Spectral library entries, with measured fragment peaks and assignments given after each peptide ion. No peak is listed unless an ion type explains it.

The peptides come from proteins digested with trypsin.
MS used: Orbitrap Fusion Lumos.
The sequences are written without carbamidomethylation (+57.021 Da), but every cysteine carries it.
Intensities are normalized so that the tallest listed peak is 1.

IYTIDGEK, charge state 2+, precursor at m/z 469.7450
(129.102 0.266) (y1-H2O)
(136.076 1.000) (imm Y)
(147.113 0.140) (y1)
(249.161 0.697) (a2)
(277.156 0.157) (b2)
(333.178 0.177) (y3)
(448.206 0.327) (y4)
(662.338 0.506) (y6)
Confidence: highly likely

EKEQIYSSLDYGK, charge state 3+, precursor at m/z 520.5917
(136.076 1.000) (imm Y)
(147.076 0.030) (int SS-CO)
(147.113 0.110) (y1)
(173.129 0.048) (int SL-CO)
(175.072 0.037) (int SS)
(186.124 0.022) (y2-H2O)
(201.124 0.028) (int SL)
(204.135 0.162) (y2)
(223.108 0.053) (int YS-CO)
(233.093 0.026) (int YS-H2O)
(240.098 0.082) (int EQ-H2O)
(240.135 0.097) (b2-H2O)
(242.149 0.018) (int QI)
(251.103 0.048) (int YS)
(258.109 0.041) (int EQ)
(258.145 0.055) (b2)
(316.151 0.052) (int SLD)
(353.184 0.024) (int EQI-H2O)
(367.199 0.337) (y3)
(369.178 0.077) (b3-H2O)
(371.194 0.033) (int EQI)
(386.205 0.024) (int KEQ)
(387.189 0.020) (b3)
(403.184 0.073) (int SSLD)
(482.226 0.252) (y4)
(497.237 0.149) (b4-H2O)
(498.220 0.027) (b4-NH3)
(499.289 0.048) (int KEQI)
(515.247 0.103) (b4)
(595.310 0.168) (y5)
(600.337 0.055) (a5)
(610.321 0.210) (b5-H2O)
(628.331 0.111) (b5)
(664.334 0.031) (y6-H2O)
(682.342 0.272) (y6)
(751.365 0.030) (y7-H2O)
(769.375 0.642) (y7)
(773.387 0.029) (b6-H2O)
(791.398 0.024) (b6)
(914.428 0.035) (y8-H2O)
(932.438 0.167) (y8)
(965.468 0.029) (b8)
Confidence: almost certain